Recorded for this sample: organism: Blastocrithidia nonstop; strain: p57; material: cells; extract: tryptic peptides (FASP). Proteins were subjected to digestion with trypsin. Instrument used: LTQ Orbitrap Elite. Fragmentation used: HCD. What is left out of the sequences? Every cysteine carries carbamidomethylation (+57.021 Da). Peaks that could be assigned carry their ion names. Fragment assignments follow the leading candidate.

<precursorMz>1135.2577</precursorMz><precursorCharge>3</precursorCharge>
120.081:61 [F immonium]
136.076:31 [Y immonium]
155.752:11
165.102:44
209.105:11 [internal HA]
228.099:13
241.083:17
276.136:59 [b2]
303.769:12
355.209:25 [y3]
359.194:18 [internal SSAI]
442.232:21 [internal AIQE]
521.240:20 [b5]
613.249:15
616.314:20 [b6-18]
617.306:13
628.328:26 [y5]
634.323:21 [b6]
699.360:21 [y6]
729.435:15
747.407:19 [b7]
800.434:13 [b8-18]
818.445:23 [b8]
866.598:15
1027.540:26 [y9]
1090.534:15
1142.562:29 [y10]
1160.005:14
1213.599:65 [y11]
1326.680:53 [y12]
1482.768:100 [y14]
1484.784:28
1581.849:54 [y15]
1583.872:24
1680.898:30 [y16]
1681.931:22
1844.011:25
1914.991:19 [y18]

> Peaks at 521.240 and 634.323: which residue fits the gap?
The observed gap, 113.083, agrees with the residue mass of leucine or isoleucine (L/I), 113.084.

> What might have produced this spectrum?
1) FQSSAILAIQEATEAYVVGVLADTNLACIHAK (prob. 0.99)

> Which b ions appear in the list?
b2, b5, b6, b7 and b8.